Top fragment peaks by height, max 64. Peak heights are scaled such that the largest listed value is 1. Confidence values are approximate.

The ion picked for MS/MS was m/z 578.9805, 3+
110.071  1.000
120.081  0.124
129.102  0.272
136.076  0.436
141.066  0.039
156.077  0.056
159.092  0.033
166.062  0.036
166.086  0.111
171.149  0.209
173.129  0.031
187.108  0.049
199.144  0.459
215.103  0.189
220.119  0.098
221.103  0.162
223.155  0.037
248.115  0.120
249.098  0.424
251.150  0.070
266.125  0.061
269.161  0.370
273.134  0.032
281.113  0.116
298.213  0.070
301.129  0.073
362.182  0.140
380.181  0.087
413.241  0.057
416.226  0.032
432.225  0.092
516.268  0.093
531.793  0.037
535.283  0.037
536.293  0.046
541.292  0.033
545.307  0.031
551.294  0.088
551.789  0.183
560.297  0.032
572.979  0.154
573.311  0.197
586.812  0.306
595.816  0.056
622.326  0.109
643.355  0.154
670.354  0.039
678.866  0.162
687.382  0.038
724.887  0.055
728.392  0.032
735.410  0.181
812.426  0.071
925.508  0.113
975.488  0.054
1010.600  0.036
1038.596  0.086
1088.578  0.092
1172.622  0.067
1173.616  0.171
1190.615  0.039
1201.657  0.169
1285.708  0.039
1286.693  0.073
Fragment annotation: {"y2 +HL": 269.161, "y3 +Y": 432.225, "y4 +I": 545.307, "y6 +AA": 687.382, "y10": 1172.622, "y10^2": 586.812, "y11^2 +A": 622.326, "y12^2 +I": 678.866, "y13^2 +L": 735.410, "y14^3 +H": 536.293, "b2 +QH": 266.125, "b10^2": 560.297, "b11 +A": 1190.615, "b11^2": 595.816, "y2-18": 251.150, "y12-17^2": 670.354, "b2-18": 248.115, "b2-17": 249.098, "b3-17": 362.182, "b7-17^2": 416.226, "b9-17^2": 516.268, "b10-18^2": 551.294, "b10-17^2": 551.789, "b11-17": 1173.616, "b12-18": 1285.708, "b12-17": 1286.693, "b12-18^2": 643.355, "b13-18^2": 724.887, "parent-18^3": 572.979, "parent-17^3": 573.311, "internal-YH-28": 273.134, "internal-LIA": 298.213, "internal-YH": 301.129, "Imm-H": 110.071, "Imm-Y": 136.076}
Proposed peptide: QHLIAREAEAAIYHL (confidence 0.99)
Modified residues: none
Bonds covered: 10 of 14
From protein: Pyruvate kinase PKM (PKM, P14618)
Location: 378-392
Protein's organism: Homo sapiens
Precursor neutral mass: 1733.920 Da
Order not fixed by the main ion series: R6-E9, H14-L15

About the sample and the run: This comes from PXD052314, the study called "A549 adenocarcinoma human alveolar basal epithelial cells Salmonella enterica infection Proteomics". The study's record names Escherichia coli and Homo sapiens. Sample conditions: strain: A549; material: cells. No protease was used to prepare these peptides. Setup: Orbitrap Exploris 480, HCD.